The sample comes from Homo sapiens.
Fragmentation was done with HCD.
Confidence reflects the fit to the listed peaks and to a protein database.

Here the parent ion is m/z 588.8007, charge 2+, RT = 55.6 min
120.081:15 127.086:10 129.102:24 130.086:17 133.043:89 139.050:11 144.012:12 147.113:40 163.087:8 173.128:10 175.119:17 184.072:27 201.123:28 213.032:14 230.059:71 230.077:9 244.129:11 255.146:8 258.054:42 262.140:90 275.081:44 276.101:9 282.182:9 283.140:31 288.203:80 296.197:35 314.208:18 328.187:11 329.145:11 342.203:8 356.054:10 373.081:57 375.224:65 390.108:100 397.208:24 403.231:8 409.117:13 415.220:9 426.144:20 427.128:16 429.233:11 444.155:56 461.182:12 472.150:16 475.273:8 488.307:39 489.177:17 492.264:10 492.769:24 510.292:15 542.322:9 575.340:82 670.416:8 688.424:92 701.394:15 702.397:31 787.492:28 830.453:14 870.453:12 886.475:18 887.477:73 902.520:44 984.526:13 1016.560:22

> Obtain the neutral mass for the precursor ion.
1175.587 Da [(m/z − 1.00728) × 2].

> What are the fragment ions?
| m/z | ion |
|---|---|
| 147.113 | y(1) +K |
| 262.140 | y(2) +D |
| 375.224 | y(3) +L |
| 488.307 | y(4) +L |
| 575.340 | y(5) +S |
| 688.424 | y(6) +L |
| 787.492 | y(7) +V |
| 902.520 | y(8) +D |
| 1016.560 | y(9) +N |
| 275.081 | b(2) +C[+57.0215]N |
| 390.108 | b(3) +D |
| 489.177 | b(4) +V |
| 129.102 | y(1)-H2O |
| 130.086 | y(1)-NH3 |
| 244.129 | y(2)-H2O |
| 670.416 | y(6)-H2O |
| 258.054 | b(2)-NH3 |
| 373.081 | b(3)-NH3 |
| 472.150 | b(4)-NH3 |
| 133.043 | a(1) |
| 461.182 | a(4) |
| 173.128 | int LS-CO |
| 201.123 | int LS |
| 230.077 | int ND |
| 296.197 | int LSL-H2O |
| 314.208 | int LSL |
| 328.187 | int DVL |
| 329.145 | int NDV |
| 342.203 | int LLD |
| 415.220 | int DVLS |
| 429.233 | int SLLD |

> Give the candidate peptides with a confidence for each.
C[+57.0215]NDVLSLLDK
Estimated confidence: high, 99%
Not ruled out: n/a

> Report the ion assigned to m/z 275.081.
m/z 275.081: b(2), the first 2 residues (CN), charge 1+.

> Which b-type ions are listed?
b2, b3 and b4.

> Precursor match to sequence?
The deviation from the calculated m/z of 588.8001 is +1.0 ppm.

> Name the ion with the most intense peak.
At m/z 390.108 the ion is b(3), which denotes the first 3 residues (CND), charge 1+.